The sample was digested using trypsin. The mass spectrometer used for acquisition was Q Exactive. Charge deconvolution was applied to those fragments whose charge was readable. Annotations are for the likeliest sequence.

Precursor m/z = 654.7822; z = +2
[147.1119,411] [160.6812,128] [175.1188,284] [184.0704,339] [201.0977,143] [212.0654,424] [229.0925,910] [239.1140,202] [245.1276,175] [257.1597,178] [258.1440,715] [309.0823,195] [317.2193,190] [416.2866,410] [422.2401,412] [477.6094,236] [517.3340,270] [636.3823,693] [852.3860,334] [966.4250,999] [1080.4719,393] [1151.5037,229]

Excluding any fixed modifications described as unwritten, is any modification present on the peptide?
No.

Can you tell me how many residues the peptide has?
Length: 11 residues.

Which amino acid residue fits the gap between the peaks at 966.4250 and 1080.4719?
Gap: 114.0469 | Match: asparagine (N) | Residue mass: 114.0429

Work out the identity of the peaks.
y1 +K 147.1119 | y3 +FQ 422.2401 | y7 852.3860 | y8 +N 966.4250 | y9 +N 1080.4719 | b2 +NN 229.0925 | y2-H2O 257.1597 | y2-NH3 258.1440 | b2-NH3 212.0654 | a2 201.0977

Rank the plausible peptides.
  NNNNSNNDFQK | 0.99

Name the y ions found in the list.
y1, y3, y7, y8 and y9.